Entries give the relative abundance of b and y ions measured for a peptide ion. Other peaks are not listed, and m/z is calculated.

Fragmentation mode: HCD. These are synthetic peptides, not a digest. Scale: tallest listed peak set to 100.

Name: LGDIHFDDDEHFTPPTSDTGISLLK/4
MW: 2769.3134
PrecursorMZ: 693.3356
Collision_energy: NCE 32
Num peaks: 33
147.113 22 y1
171.113 12 b2
260.197 28 y2
286.140 27 b3
366.237 9 y7++
373.281 12 y3
399.224 3 b4
460.313 51 y4
481.205 9 b12+++
514.888 14 b13+++
536.283 19 b5
547.239 10 b14+++
573.397 25 y5
613.272 3 b16+++
614.843 3 y12++
630.419 100 y6
647.770 37 b11++
683.351 9 b6
721.305 27 b12++
731.466 56 y7
771.828 95 b13++
820.355 31 b14++
846.493 35 y8
913.405 4 b8
919.405 4 b16++
933.525 37 y9
1020.435 7 b18++
1028.432 16 b9
1034.573 14 y10
1157.475 14 b10
1294.533 4 b11
1441.602 8 b12
1542.650 22 b13

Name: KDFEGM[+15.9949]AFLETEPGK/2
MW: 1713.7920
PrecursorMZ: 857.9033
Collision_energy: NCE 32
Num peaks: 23
147.113 12 y1
204.134 20 y2
244.129 7 b2
301.187 100 y3
391.198 4 b3
430.230 4 y4
520.240 4 b4
531.277 9 y5
660.320 9 y6
724.297 2 b6
773.404 5 y7
795.334 4 b7
920.472 5 y8
942.403 6 b8
991.509 7 y9
1055.487 5 b9
1184.529 3 b10
1195.566 4 y11
1285.577 2 b11
1324.609 1 y12
1414.620 6 b12
1471.677 1 y13
1586.704 1 y14

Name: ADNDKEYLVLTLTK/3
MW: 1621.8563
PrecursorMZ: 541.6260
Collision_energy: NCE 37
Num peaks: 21
147.113 31 y1
187.071 23 b2
248.160 93 y2
301.114 4 b3
337.143 1 b6++
361.245 41 y3
416.141 19 b4
418.675 1 b7++
462.292 81 y4
544.236 13 b5
575.376 100 y5
604.368 2 y10++
673.279 46 b6
674.445 66 y6
718.903 2 y12++
776.417 2 y13++
787.529 12 y7
836.342 62 b7
949.426 26 b8
1048.495 6 b9
1079.635 6 y9

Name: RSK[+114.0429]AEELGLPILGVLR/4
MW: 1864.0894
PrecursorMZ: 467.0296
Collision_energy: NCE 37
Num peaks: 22
175.119 20 y1
244.140 2 b2
279.192 2 y5++
288.203 10 y2
384.261 4 y7++
387.271 9 y3
408.204 2 b6++
444.293 100 y4
464.746 3 b7++
486.278 2 b3
493.257 13 b8++
549.799 8 b9++
557.377 83 y5
598.325 4 b10++
670.461 9 y6
686.358 6 b5
767.514 10 y7
815.401 10 b6
928.485 7 b7
985.506 37 b8
1098.590 15 b9
1195.643 1 b10

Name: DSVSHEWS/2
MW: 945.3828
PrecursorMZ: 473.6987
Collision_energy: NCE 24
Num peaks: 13
106.050 97 y1
203.066 53 b2
292.129 11 y2
302.135 9 b3
372.669 17 y6++
416.185 13 y7++
421.172 25 y3
558.231 17 y4
645.263 100 y5
655.268 37 b6
744.331 64 y6
831.363 7 y7
841.348 53 b7

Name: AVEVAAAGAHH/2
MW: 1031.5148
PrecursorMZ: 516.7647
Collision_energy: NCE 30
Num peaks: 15
156.077 11 y1
171.113 77 b2
293.136 12 y2
300.155 81 b3
317.656 8 y7++
399.224 21 b4
421.194 37 y4
431.712 13 y9++
470.261 12 b5
492.231 35 y5
541.298 7 b6
563.268 69 y6
634.306 100 y7
733.374 48 y8
862.417 51 y9

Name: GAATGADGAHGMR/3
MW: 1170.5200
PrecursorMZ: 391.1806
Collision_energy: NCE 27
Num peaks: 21
129.066 58 b2
175.119 17 y1
200.103 17 b3
250.624 28 y4++
286.142 5 y5++
301.151 8 b4
306.159 3 y2
314.653 43 y6++
363.181 45 y3
372.166 40 y7++
407.685 37 y8++
436.196 100 y9++
486.719 55 y10++
500.240 50 y4
522.238 12 y11++
571.277 14 y5
628.298 48 y6
743.325 53 y7
814.362 13 y8
871.384 32 y9
972.432 2 y10

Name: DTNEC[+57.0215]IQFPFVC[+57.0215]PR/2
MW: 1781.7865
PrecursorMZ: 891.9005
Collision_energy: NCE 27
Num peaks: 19
175.119 4 y1
217.082 3 b2
272.172 16 y2
331.125 5 b3
432.202 41 y3
460.167 17 b4
531.271 5 y4
620.198 14 b5
662.320 2 y10++
678.339 5 y5
733.282 11 b6
775.392 100 y6
783.863 2 y12++
861.341 7 b7
922.460 57 y7
1008.409 12 b8
1050.519 54 y8
1163.603 19 y9
1323.634 11 y10

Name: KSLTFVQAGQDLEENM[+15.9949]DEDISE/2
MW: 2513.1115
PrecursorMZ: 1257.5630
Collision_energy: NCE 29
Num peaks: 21
148.060 7 y1
216.134 9 b2
235.092 25 y2
329.218 18 b3
348.177 5 y3
430.266 23 b4
577.334 37 b5
676.403 100 b6
804.461 80 b7
854.308 9 y7
875.499 79 b8
904.430 15 b16++
932.520 16 b9
961.944 8 b17++
1026.465 8 b18++
1060.579 36 b10
1083.978 35 b19++
1175.605 29 b11
1288.690 29 b12
1417.732 23 b13
1546.775 8 b14